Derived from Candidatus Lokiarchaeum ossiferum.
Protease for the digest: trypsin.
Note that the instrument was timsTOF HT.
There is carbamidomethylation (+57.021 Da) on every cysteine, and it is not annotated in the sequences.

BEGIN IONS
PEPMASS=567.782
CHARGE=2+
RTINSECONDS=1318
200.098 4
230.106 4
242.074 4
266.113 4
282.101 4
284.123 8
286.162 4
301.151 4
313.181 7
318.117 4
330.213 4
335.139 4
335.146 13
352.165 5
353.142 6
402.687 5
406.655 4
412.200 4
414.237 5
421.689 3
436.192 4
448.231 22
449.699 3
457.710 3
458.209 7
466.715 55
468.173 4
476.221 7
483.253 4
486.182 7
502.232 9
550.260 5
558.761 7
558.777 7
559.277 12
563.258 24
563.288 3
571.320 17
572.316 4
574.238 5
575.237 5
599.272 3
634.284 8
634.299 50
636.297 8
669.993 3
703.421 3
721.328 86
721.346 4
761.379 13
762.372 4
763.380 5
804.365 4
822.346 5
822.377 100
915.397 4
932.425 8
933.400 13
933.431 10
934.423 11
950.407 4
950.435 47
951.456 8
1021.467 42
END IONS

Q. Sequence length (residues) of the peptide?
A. Number of residues: 10.

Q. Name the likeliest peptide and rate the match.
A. IAQTSADLCR
Conf.: secure
Could also be: none

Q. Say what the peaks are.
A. internal AQT (301.151); b3 (313.181); y2-NH3 (318.117); y2 (335.146); y6-H2O^2+ (352.165); y7-H2O^2+ (402.687); b4 (414.237); y3 (448.231); y8-H2O^2+ (466.715); b5-H2O (483.253); y9-H2O^2+ (502.232); p-H2O^2+ (558.777); p-NH3^2+ (559.277); y4 (563.258); y5 (634.299); y6 (721.328); y7-H2O (804.365); y7 (822.377); y8-H2O (932.425); y8-NH3 (933.400); y8 (950.435); y9 (1021.467)

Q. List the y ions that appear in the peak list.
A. y2, y3, y4, y5, y6, y7, y8 and y9.

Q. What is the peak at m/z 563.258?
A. The peak at m/z 563.258 is y4: the last 4 residues (DLCR), charge 1+.

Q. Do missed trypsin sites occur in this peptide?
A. No site was missed.

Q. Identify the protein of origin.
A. 50S ribosomal protein L38e (NEF87_004025, A0ABY6HW31), residues 14 to 23.